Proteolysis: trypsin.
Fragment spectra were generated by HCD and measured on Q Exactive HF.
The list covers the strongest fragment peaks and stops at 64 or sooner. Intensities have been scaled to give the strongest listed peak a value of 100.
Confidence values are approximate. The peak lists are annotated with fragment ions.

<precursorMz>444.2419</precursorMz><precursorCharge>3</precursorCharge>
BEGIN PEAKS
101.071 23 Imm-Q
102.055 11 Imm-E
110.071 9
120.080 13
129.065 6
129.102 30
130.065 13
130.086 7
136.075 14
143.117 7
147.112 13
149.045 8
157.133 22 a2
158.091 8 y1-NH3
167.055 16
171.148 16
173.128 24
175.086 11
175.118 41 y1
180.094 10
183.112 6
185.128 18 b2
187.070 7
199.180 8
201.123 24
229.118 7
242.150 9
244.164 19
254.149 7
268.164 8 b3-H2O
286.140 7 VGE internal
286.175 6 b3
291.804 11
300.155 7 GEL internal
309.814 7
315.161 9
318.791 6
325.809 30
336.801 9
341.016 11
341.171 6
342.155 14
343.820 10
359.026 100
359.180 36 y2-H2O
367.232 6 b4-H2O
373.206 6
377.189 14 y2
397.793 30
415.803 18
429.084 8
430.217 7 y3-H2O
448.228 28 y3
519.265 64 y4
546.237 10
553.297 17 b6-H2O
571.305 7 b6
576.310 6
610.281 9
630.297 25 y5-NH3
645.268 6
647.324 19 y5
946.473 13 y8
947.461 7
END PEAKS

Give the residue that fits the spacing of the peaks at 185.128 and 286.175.
Here the gap is 101.047, a match for threonine (T) with its residue mass of 101.048.

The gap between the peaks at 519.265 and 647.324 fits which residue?
The residue mass of glutamine (Q) is 128.059, which matches the gap of 128.059.

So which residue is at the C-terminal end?
Arginine [R].

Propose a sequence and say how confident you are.
  LATVGELQAAW(+15.99)R	90%

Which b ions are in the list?
b2, b3 and b6.